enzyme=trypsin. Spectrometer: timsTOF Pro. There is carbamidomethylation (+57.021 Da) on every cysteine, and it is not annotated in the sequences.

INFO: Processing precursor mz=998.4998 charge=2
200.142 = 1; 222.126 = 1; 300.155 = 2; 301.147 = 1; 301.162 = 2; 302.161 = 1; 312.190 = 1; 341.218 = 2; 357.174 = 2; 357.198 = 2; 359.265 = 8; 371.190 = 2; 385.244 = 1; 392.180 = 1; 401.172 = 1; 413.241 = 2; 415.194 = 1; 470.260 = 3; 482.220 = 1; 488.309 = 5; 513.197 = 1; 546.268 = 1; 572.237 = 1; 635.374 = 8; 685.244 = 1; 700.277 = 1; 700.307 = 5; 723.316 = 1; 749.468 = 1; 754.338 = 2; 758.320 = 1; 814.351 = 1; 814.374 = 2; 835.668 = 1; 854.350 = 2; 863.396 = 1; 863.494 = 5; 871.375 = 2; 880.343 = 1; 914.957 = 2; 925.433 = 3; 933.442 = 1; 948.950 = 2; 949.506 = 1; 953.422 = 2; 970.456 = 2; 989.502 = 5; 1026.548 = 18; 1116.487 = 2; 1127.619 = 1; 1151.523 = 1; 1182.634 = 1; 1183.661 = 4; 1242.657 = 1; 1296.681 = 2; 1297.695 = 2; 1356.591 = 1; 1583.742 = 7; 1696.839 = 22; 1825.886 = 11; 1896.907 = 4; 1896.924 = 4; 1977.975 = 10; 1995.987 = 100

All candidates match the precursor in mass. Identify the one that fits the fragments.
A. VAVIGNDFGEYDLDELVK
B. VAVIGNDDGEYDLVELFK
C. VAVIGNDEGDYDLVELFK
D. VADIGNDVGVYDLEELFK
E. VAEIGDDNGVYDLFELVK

Best fit: E
Matched b and y ions per candidate: 5 for A, 7 for B, 7 for C, 3 for D and 19 for E.

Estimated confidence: 0.99
Peaks accounted for:
b3: 300.155
y3: 359.265
internal-AEIG: 371.190
a4: 385.244
internal-YDL: 392.180
b4: 413.241
b5: 470.260
y4: 488.309
y5: 635.374
b7: 700.307
b8: 814.351
b9-NH3: 854.350
y7: 863.494
b9: 871.375
y17 2+: 948.950
b10-NH3: 953.422
b10: 970.456
p-H2O 2+: 989.502
y8: 1026.548
b11-NH3: 1116.487
y10: 1182.634
y11: 1296.681
y11 13C: 1297.695
y14: 1583.742
y15: 1696.839
y16: 1825.886
y17: 1896.924
p: 1995.987